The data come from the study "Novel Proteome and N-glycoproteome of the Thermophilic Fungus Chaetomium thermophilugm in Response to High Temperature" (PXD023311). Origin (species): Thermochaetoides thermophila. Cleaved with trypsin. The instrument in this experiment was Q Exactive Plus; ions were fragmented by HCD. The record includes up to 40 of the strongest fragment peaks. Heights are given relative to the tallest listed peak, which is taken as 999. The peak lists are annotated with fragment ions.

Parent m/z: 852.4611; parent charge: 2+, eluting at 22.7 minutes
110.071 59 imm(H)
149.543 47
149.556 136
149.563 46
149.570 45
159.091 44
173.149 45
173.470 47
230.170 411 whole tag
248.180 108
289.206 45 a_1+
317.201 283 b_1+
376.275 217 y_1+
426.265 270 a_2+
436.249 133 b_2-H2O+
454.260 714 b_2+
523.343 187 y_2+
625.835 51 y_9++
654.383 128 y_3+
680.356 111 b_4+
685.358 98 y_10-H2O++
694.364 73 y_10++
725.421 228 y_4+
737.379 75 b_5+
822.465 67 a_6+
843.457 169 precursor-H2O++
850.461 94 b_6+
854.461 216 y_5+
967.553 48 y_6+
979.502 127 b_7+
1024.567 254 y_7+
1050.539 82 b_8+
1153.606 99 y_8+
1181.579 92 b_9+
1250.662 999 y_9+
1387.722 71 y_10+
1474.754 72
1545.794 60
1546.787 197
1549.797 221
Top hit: (tmt)-SHPEGIEAMFK(tmt)
Confidence: very strong, 99%
Competing matches: none found
Theoretical neutral mass: 1702.9118 Da
Mass error: -2.4 ppm
Bond coverage: 10 of 10
Protein: Aminopeptidase (CTHT_0067310, G0SGR7)
Residues: 787-797
Organism: Chaetomium thermophilum
Measured neutral mass: 1702.908 Da